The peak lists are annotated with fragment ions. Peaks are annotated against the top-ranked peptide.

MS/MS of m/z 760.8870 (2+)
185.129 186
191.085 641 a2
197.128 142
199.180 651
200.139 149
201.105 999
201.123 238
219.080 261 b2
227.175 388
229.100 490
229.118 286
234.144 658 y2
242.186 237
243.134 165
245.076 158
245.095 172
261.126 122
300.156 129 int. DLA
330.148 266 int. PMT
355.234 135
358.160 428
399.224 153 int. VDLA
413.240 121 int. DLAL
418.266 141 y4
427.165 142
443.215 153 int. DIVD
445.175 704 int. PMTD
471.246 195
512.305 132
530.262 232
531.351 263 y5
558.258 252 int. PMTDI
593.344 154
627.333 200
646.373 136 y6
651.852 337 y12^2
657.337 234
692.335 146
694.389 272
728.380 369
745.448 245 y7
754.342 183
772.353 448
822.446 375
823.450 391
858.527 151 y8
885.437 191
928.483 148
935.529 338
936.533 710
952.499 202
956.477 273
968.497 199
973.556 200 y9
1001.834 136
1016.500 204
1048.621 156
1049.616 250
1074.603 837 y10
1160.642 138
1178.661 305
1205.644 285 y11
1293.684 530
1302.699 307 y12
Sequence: SMPMTDIVDLALKS, firm, 99%
PTMs: none; Chemical formula: C65H113N15O22S2; Calculated monoisotopic mass: 1519.7626 Da; Explained intensity: 34%; Bonds covered: 10 of 13; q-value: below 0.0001; Protein: Citrate lyase, subunit1 (CT1089, Q8KDG1); Protein's organism: Chlorobaculum tepidum; Residues whose order the peaks leave open: S1-M2, A11-L12, K13-S14
Probably co-isolated: ILDELLQTGLFTR (2+), giving 227.175 -> b2; 471.246 -> b4; 593.344 -> y5; 694.389 -> y6; 822.446 -> y7; 935.529 -> y8; 1048.621 -> y9

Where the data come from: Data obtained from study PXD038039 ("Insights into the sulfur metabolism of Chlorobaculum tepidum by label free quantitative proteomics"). The sample under study is from Chlorobaculum tepidum TLS. Recorded for this sample: material: whole cell lysate; time: 40 hours post incubation. Enzyme used for proteolysis: trypsin. Fragmentation method: HCD.